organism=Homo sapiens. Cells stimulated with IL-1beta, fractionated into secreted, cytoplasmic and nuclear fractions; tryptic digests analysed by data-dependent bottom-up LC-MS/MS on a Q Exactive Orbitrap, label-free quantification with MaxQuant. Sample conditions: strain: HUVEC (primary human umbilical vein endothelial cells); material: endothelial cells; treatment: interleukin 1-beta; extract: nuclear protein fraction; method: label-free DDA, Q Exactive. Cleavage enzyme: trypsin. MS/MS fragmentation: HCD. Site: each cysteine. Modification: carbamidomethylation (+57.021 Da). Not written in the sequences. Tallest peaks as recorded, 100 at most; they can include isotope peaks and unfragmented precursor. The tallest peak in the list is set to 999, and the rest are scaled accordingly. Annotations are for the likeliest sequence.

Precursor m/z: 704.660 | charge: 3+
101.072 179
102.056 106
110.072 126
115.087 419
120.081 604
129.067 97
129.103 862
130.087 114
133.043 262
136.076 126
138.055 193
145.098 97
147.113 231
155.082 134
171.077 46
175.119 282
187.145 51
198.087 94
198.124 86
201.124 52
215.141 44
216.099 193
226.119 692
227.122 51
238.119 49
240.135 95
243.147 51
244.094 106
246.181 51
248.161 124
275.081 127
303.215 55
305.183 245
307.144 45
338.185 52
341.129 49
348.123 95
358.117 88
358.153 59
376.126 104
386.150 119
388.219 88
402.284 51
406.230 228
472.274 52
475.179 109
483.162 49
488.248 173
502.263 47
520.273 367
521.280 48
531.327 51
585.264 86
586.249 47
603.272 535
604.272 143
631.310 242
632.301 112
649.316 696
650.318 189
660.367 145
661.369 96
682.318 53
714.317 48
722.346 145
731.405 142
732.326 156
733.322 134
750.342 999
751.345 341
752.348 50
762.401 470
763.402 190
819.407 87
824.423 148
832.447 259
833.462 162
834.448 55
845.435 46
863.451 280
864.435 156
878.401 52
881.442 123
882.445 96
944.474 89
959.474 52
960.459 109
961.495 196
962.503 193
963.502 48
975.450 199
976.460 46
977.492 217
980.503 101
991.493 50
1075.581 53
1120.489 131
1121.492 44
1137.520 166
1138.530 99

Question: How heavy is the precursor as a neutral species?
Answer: Taking the proton mass 1.00728 off the m/z and then multiplying by 3 gives 2110.958 Da.

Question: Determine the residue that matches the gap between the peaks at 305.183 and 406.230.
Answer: Measured gap 101.047 versus residue mass 101.048: a match to threonine (T).

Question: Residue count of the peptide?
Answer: It has 19 residues.

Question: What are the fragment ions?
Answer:
- y1+ +K, 147.113
- y2+ +T, 248.161
- y3+ +G, 305.183
- y4+ +T, 406.230
- y5+ +N, 520.273
- y6+ +E, 649.316
- y7+ +I, 762.401
- y8+ +T, 863.451
- y9+ +N, 977.492
- y10+ +C, 1137.520
- b5+, 488.248
- b6+ +D, 603.272
- b7+ +F, 750.342
- b9+ +PQ, 975.450
- y1-H2O+, 129.103
- y1-NH3+, 130.087
- y4-H2O+, 388.219
- y5-H2O+, 502.263
- y6-H2O+, 631.310
- y8-H2O+, 845.435
- y9-H2O+, 959.474
- y9-NH3+, 960.459
- y10-NH3+, 1120.489
- b2-H2O+, 198.124
- b6-H2O+, 585.264
- b6-NH3+, 586.249
- a7+, 722.346
- internal TI-CO, 187.145
- internal SQ-H2O, 198.087
- internal TI, 215.141
- internal SQ, 216.099
- internal PQ, 226.119
- internal QD, 244.094
- internal CN, 275.081
- internal PQC, 386.150
- imm Q, 101.072
- imm E, 102.056
- imm F, 120.081
- imm C(cam), 133.043
- internal PQ iso1, 227.122
- y5+ iso1, 521.280
- b6+ iso1, 604.272
- y6+ iso1, 650.318
- b7+ iso1, 751.345
- b7+ iso2, 752.348
- y7+ iso1, 763.402
- b9+ iso1, 976.460
- y10-NH3+ iso1, 1121.492
- y10+ iso1, 1138.530

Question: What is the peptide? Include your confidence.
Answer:
1. KSGSQDFPQCNTIENTGTK, almost certain
Probably co-isolated: KKMEDSVGCLETAEEVKR (3+, m/z 703.68): y1+ 175.119, y2+ 303.215, y3+ 402.284, y4+ 531.327, y5+ 660.367, y6+ 731.405, y8+ 961.495